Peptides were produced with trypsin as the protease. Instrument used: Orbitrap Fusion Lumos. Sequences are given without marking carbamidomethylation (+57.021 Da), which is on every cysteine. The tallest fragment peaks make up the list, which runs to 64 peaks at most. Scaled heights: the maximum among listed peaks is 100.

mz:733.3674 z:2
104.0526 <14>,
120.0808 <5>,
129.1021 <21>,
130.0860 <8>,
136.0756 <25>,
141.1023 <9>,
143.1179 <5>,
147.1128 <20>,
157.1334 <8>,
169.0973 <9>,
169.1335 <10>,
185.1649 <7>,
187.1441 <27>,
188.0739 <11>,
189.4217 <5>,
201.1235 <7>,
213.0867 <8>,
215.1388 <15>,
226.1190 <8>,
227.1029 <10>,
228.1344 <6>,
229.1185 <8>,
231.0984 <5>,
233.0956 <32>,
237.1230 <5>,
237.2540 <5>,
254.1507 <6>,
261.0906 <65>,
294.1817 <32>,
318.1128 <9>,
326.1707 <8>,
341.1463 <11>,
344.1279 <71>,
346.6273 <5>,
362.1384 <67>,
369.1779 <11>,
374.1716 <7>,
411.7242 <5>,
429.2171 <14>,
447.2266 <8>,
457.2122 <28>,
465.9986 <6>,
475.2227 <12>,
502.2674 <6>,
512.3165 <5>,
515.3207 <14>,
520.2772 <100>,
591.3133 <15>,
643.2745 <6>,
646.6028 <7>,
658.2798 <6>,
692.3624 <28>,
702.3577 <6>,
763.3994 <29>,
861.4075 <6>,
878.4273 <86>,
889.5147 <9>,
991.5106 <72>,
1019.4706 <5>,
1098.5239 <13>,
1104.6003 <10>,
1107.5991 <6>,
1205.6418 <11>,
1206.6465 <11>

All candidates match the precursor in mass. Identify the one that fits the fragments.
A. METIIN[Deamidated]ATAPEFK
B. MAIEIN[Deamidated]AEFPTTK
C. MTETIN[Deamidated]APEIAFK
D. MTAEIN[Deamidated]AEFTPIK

Option A. Matched ions (b and y): 13 for A, 1 for B, 6 for C and 2 for D.

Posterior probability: 99%
Fragment assignments: imm. M at 104.05; imm. F at 120.08; y1-18 at 129.10; y1-17 at 130.09; internal AP-28 at 141.10; y1 at 147.11; internal AP at 169.10; internal TI-28 at 187.14; internal IN[Deamidated]-28 at 201.12; internal ET-18 at 213.09; internal TI at 215.14; internal PE at 227.10; internal IN[Deamidated] at 229.12; internal ET at 231.10; a2 at 233.10; b2 at 261.09; y2 at 294.18; b3-18 at 344.13; b3 at 362.14; internal PEF at 374.17; a4 at 447.23; b4-18 at 457.21; b4 at 475.22; y4-18 at 502.27; y4 at 520.28; y5 at 591.31; y6 at 692.36; y7 at 763.40; y8-17 at 861.41; y8 at 878.43; y9 at 991.51; y10 at 1104.60; y11 at 1205.64; y11 isotope at 1206.65